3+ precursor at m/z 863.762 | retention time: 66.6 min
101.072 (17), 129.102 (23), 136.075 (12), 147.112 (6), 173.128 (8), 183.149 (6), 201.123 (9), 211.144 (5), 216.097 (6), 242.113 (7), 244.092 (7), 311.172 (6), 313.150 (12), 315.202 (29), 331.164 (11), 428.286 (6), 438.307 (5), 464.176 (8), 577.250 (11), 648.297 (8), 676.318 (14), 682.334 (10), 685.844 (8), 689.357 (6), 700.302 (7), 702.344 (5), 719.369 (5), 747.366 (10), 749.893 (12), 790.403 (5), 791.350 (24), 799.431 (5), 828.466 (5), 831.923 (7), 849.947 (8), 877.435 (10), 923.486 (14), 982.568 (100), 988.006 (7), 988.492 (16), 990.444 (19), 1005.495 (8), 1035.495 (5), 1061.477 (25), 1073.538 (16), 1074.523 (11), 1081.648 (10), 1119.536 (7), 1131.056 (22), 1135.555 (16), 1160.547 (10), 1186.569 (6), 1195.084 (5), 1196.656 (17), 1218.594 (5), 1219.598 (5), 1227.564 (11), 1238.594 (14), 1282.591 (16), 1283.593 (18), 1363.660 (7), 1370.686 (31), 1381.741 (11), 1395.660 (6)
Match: ISQDGNEFTVKPIVAQADVNQC(+57.02)R 0.99
PTMs: carbamidomethylation on C22 | Elemental formula: C109H177N33O38S | Calculated mass: 2588.2653 Da | Measured neutral mass: 2588.264 Da
Matched peaks:
101.072 17 immonium Q
129.102 23 ?
136.075 12 ?
147.112 6 ?
173.128 8 a2
183.149 6 ?
201.123 9 b2
211.144 5 ?
216.097 6 ?
242.113 7 ?
244.092 7 ?
311.172 6 b3-18
313.150 12 ?
315.202 29 ?
331.164 11 ?
428.286 6 ?
438.307 5 int(VKPI)
464.176 8 ?
577.250 11 y4
648.297 8 ?
676.318 14 y5
682.334 10 ?
685.844 8 y12^2
689.357 6 ?
700.302 7 ?
702.344 5 ?
719.369 5 ?
747.366 10 ?
749.893 12 y13^2
790.403 5 ?
791.350 24 y6
799.431 5 y14^2
828.466 5 ?
831.923 7 ?
849.947 8 y15^2
877.435 10 ?
923.486 14 y16^2
982.568 100 ?
988.006 7 y17^2
988.492 16 ?
990.444 19 y8
1005.495 8 ?
1035.495 5 ?
1061.477 25 y9
1073.538 16 y19^2
1074.523 11 ?
1081.648 10 ?
1119.536 7 ?
1131.056 22 y20^2
1135.555 16 ?
1160.547 10 y10
1186.569 6 y21-17^2
1195.084 5 y21^2
1196.656 17 ?
1218.594 5 ?
1219.598 5 b11
1227.564 11 ?
1238.594 14 y22^2
1282.591 16 ?
1283.593 18 ?
1363.660 7 ?
1370.686 31 y12
1381.741 11 ?
1395.660 6 ?
Probably mixed in: AETHNFPTTVEPFNGASTGTGGEIR (3+, m/z 864.08): y7 (689.357); b6 (700.302); y8 (790.403); y9 (877.435); y11 (1005.495); y12 (1119.536); b11 (1227.564); y14 (1363.660)

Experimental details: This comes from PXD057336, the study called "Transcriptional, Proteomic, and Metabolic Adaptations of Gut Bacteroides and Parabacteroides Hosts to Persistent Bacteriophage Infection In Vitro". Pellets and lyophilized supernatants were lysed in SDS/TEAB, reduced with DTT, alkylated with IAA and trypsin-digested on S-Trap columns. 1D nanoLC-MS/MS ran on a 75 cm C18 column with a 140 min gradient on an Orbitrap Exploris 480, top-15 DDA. The enzyme used for digestion was trypsin. Instrument used: Orbitrap Exploris 480. Fragmentation used: HCD.